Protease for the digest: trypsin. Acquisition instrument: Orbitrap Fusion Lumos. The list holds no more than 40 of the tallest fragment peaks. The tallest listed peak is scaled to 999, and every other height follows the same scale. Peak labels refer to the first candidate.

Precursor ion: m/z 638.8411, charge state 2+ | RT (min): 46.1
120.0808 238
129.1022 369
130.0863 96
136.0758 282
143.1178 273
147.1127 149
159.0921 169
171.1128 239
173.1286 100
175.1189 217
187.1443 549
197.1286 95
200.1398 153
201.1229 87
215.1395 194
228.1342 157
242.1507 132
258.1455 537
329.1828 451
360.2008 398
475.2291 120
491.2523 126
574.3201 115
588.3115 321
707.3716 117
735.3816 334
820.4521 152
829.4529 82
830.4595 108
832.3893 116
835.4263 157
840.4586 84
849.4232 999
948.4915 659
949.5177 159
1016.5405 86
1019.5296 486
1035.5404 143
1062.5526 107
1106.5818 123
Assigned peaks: 175.1189 = y1 +R | 360.2008 = y3 +GQ | 475.2291 = y4 +D | 588.3115 = y5 +I | 735.3816 = y6 +F | 849.4232 = y7 +N | 948.4915 = y8 +V | 1019.5296 = y9 +A | 258.1455 = b3 +SGI | 329.1828 = b4 +A | 832.3893 = y7-NH3 | 143.1178 = internal-GI-CO | 171.1128 = internal-GI | 242.1507 = internal-GIA | 120.0808 = imm(F)
Likeliest peptide: SGIAVNFIDGQR, 0.99
Modified residues: none
Calculated monoisotopic mass: 1275.6571 Da
Precursor error: +8.2 ppm
Share of listed intensity explained: 58%
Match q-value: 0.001
Precursor neutral mass: 1275.668 Da